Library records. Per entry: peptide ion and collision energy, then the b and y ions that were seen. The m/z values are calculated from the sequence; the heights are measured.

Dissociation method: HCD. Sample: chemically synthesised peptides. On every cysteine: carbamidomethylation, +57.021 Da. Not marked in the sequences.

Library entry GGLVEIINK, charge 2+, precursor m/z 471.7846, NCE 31
(228.1343 100) = b(3)
(715.4349 71) = y(6)
(616.3665 64) = y(5)
(147.1128 41) = y(1)
(261.1557 39) = y(2)
(487.3239 36) = y(4)
(374.2398 35) = y(3)
(456.2453 10) = b(5)
(327.2027 7) = b(4)
(796.4564 6) = b(8)
(569.3293 6) = b(6)
(358.2211 4) = y(6)^2+
(682.4134 3) = b(7)
(244.1656 2) = y(4)^2+

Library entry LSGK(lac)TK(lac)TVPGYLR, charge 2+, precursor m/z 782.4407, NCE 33
(605.3406 100) = y(5)
(1106.6205 69) = y(9)
(805.4567 52) = y(7)
(1005.5728 41) = y(8)
(704.4090 24) = y(6)
(175.1190 14) = y(1)
(1363.7579 10) = y(11)
(258.1448 9) = b(3)
(458.2609 7) = b(4)
(201.1234 5) = b(2)
(508.2878 5) = y(4)
(288.2030 4) = y(2)
(1450.7900 3) = y(12)
(559.3086 3) = b(5)
(1306.7366 3) = y(10)
(759.4247 2) = b(6)
(451.2664 2) = y(3)
(860.4724 1) = b(7)
(653.8719 1) = y(10)^2+
(959.5408 1) = b(8)
(553.8138 1) = y(9)^2+

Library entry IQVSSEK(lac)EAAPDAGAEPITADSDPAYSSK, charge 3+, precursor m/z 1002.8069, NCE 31
(676.3224 100) = y(13)^2+
(652.3301 98) = y(6)
(1141.5007 91) = y(11)
(1351.6376 87) = y(13)
(946.4315 60) = y(19)^2+
(1115.5579 53) = b(10)
(854.3890 35) = y(8)
(969.4160 34) = y(9)
(1040.4531 33) = y(10)
(973.4836 31) = b(8)
(321.1768 30) = y(3)
(844.4411 23) = b(7)
(242.1499 22) = b(2)
(1044.5208 19) = b(9)
(341.2183 17) = b(3)
(234.1448 17) = y(2)
(384.1821 14) = y(7)^2+
(981.9500 13) = y(20)^2+
(776.3623 11) = y(15)^2+
(147.1128 9) = y(1)
(644.3250 8) = b(6)
(484.2402 7) = y(4)
(767.3570 7) = y(7)
(1254.5848 6) = y(12)
(1551.7173 5) = y(15)
(804.8730 4) = y(16)^2+
(728.3517 3) = b(14)^2+
(1608.7388 3) = y(16)
(740.8438 3) = y(14)^2+
(1327.6376 2) = b(12)
(1398.6747 2) = b(13)
(422.7242 2) = b(7)^2+
(428.2504 2) = b(4)
(1455.6962 1) = b(14)
(515.2824 1) = b(5)
(1343.6219 1) = b(26)^2+
(840.3916 1) = y(17)^2+
(520.7302 1) = y(10)^2+
(326.6687 1) = y(6)^2+

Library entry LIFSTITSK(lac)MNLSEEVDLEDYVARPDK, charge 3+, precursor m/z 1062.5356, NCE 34
(227.1754 100) = b(2)
(848.4625 55) = y(7)
(1320.6431 55) = y(11)
(586.3307 50) = y(5)
(1764.8286 43) = y(15)
(1205.5758 41) = y(20)^2+
(1205.6161 41) = y(10)
(963.4894 41) = y(8)
(1092.5320 38) = y(9)
(374.2438 33) = b(3)
(1419.7114 31) = y(12)
(1548.7540 31) = y(13)
(147.1128 30) = y(1)
(1256.0996 28) = y(21)^2+
(359.1925 27) = y(3)
(1677.7966 24) = y(14)
(996.4814 22) = y(17)^2+
(685.3992 21) = y(6)
(515.2936 18) = y(4)
(1062.0017 15) = y(18)^2+
(1312.6416 15) = y(22)^2+
(1162.0597 14) = y(19)^2+
(1991.9557 11) = y(17)
(939.4600 8) = y(16)^2+

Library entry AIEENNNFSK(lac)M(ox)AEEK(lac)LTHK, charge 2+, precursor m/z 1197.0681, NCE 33
(1027.5419 100) = y(8)
(1461.7253 67) = y(11)
(698.4196 62) = y(5)
(185.1284 57) = b(2)
(1374.6934 41) = y(10)
(498.3035 41) = y(4)
(827.4622 40) = y(6)
(385.2194 35) = y(3)
(284.1717 28) = y(2)

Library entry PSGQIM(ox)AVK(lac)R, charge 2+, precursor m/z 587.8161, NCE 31
(175.1190 100) = y(1)
(185.0921 64) = b(2)
(370.1721 57) = b(4)
(692.3760 45) = y(5)
(990.5401 32) = y(8)
(1077.5721 27) = y(9)
(483.2562 15) = b(5)
(933.5186 13) = y(7)
(403.2336 12) = y(6)^2+
(242.1135 12) = b(3)
(474.3035 11) = y(3)
(375.2350 10) = y(2)
(495.7737 9) = y(8)^2+
(805.4600 9) = y(6)
(500.7602 8) = b(9)^2+
(701.3287 8) = b(7)
(346.6916 2) = y(5)^2+
(630.2916 1) = b(6)
(1000.5132 1) = b(9)
(800.3971 1) = b(8)

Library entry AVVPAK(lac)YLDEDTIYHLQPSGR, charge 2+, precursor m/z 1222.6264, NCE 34
(416.2252 100) = y(4)
(171.1128 47) = b(2)
(957.4901 47) = y(8)
(794.4268 43) = y(7)
(1171.6218 37) = y(10)
(544.2838 35) = y(5)
(1530.7183 33) = y(13)
(657.3679 31) = y(6)
(1643.8024 28) = y(14)
(1806.8657 28) = y(15)
(1415.6914 26) = y(12)
(1286.6488 20) = y(11)
(1070.5741 13) = y(9)
(1088.0394 9) = y(18)^2+
(270.1812 8) = b(3)
(175.1190 8) = y(1)
(319.1725 6) = y(3)
(232.1404 6) = y(2)
(638.3872 4) = b(6)
(367.2340 3) = b(4)
(801.4505 2) = b(7)
(1003.9945 2) = y(16)^2+
(822.4048 2) = y(14)^2+

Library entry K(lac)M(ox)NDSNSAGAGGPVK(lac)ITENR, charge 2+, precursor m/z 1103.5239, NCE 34
(1270.6750 100) = y(12)
(1142.6165 84) = y(10)
(519.2521 63) = y(4)
(289.1619 57) = y(2)
(632.3362 55) = y(5)
(832.4523 51) = y(6)
(175.1190 47) = y(1)
(1341.7122 44) = y(13)
(348.1588 31) = b(2)
(1085.5950 29) = y(9)
(1028.5735 26) = y(8)
(1428.7441 24) = y(14)
(1629.8191 24) = y(16)
(1213.6536 18) = y(11)
(418.2045 18) = y(3)
(1542.7871 16) = y(15)
(577.2286 15) = b(4)
(462.2017 14) = b(3)

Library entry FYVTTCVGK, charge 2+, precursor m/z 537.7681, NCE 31
(764.3971 100) = y(7)
(147.1128 75) = y(1)
(665.3287 50) = y(6)
(311.1390 38) = b(2)
(564.2810 18) = y(5)
(463.2333 13) = y(4)
(303.2027 12) = y(3)
(204.1343 11) = y(2)
(927.4604 10) = y(8)
(410.2074 9) = b(3)
(464.2339 1) = y(8)^2+
(772.3334 1) = b(6)